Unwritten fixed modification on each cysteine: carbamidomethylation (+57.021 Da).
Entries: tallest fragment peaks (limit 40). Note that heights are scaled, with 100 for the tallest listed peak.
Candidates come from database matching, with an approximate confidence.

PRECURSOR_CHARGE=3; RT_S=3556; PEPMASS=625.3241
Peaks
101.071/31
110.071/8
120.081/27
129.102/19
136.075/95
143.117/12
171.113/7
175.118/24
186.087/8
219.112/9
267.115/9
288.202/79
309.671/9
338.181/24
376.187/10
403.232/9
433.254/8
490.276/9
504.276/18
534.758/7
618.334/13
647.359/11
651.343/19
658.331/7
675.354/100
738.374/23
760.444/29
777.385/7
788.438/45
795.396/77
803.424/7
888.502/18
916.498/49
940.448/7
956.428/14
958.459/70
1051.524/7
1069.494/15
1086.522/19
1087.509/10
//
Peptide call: RYLGQGLQYGSFTDLR - high, 99%
Explained intensity: 91%
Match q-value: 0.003
Order not fixed by the main ion series: R1-L3
Fragment annotation: 675.35 b6; 136.08 immonium Y; 288.20 y2; 795.40 y7; 958.46 y8; 916.50 b8; 788.44 b7; 101.07 immonium Q; 760.44 a7; 120.08 immonium F; 338.18 b6^2+; 175.12 y1; 738.37 y6; 651.34 y5; 1086.52 y9; 504.28 y4; 888.50 a8; 1069.49 y9-NH3; 618.33 b5; 143.12 internal-LG-CO; 647.36 a6; 1087.51 y9 isotope; 490.28 b4; 309.67 b5^2+; 403.23 y3; 433.25 b3; 186.09 internal-GQ; 658.33 b6-NH3; 940.45 y8-H2O; 777.39 y7-H2O; 171.11 internal-LG; 534.76 y9-H2O^2+

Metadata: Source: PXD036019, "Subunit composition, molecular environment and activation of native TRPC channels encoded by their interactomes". The study covers Mus musculus and Rattus norvegicus. The sample: material: brain plasma membrane-enriched fraction; genotype: TRPC1 knockout; treatment: affinity purification with anti-TRPC1 antibodies (1A+1B); extract: solubilised in ComplexioLyte CL-91. The digestion used trypsin.